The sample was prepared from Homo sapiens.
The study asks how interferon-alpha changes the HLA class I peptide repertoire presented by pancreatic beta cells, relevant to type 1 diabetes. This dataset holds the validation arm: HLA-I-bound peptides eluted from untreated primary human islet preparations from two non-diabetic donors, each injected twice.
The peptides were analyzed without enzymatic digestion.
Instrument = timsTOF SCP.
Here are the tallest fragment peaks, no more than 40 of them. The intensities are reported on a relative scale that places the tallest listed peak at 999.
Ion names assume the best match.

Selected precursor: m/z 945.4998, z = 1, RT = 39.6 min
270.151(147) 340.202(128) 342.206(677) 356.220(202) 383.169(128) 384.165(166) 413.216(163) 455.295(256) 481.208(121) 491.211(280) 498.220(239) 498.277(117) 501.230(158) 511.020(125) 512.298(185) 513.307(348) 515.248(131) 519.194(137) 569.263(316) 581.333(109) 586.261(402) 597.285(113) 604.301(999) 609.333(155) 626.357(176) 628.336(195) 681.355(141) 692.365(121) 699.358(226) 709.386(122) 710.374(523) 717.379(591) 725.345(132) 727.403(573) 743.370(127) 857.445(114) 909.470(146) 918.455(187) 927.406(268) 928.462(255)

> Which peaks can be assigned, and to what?
mz,ion
491.211,y5+
604.301,y6+ +L
717.379,y7+ +I
342.206,b3+ +VEI
455.295,b4+ +L
512.298,b5+ +G
626.357,b6+ +N
727.403,b7+ +T
699.358,y7-H2O+
609.333,b6-NH3+
709.386,b7-H2O+
710.374,b7-NH3+
928.462,prec-NH3+
356.220,internal-EIL

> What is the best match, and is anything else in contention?
VEILGNTEA
Posterior probability: 0.99